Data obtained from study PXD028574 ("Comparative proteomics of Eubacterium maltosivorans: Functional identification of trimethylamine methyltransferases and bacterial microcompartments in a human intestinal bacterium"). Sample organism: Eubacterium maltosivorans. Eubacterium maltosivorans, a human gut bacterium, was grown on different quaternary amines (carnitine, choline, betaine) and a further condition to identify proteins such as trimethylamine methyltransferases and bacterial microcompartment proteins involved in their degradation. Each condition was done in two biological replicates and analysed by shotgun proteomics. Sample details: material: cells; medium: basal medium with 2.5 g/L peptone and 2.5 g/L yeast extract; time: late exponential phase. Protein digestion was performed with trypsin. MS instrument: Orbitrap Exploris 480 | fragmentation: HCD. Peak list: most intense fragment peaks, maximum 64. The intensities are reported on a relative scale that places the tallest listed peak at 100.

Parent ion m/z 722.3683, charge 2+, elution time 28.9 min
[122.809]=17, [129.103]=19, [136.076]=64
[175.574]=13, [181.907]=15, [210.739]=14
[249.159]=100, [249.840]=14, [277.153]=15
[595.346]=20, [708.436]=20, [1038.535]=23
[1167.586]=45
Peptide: YIEDNTITAYLK
Confidence in the match: 0.90
Runners-up: none in contention
Modified residues: none
Elemental formula: C66H102N14O22
Theoretical neutral mass: 1442.7293 Da
Matched intensity: 81%
Backbone bonds with an ion: 4 of 11
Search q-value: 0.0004
Protein's organism: Eubacterium maltosivorans
Measured neutral mass: 1442.722 Da
Peak annotations: 595.346 = y5; 708.436 = y6; 1038.535 = y9; 1167.586 = y10; 277.153 = b2; 129.103 = y1-H2O; 249.159 = a2; 136.076 = Imm-Y